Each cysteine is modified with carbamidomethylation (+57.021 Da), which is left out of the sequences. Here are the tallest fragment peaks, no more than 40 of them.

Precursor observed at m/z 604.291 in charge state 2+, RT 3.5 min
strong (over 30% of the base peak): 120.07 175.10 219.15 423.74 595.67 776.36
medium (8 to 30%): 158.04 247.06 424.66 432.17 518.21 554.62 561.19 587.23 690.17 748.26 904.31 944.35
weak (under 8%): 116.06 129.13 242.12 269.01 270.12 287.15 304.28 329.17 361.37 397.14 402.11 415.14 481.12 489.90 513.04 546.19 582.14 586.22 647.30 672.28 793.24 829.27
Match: VFDREEQER, 0.99
Monoisotopic mass: 1206.5629 Da; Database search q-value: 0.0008; Measured neutral mass: 1206.567 Da
Ion assignments: {"immonium F": 120.07, "y1-NH3": 158.04, "y1": 175.10, "a2": 219.15, "b2": 247.06, "y2-NH3": 287.15, "y2": 304.28, "y3-NH3": 415.14, "y6^2+": 423.74, "y3": 432.17, "y7^2+": 481.12, "b4": 518.21, "y8^2+": 554.62, "y4": 561.19, "b5": 647.30, "y5-H2O": 672.28, "y5": 690.17, "a6": 748.26, "b6": 776.36, "y6-NH3": 829.27, "b7": 904.31, "y7-NH3": 944.35}

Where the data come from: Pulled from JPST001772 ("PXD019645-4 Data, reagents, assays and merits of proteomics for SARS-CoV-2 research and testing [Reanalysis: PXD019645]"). Proteins were digested with trypsin. The mass spectrometer was Orbitrap Fusion Lumos. Fragment masses are of low resolution, good to about 0.5 m/z.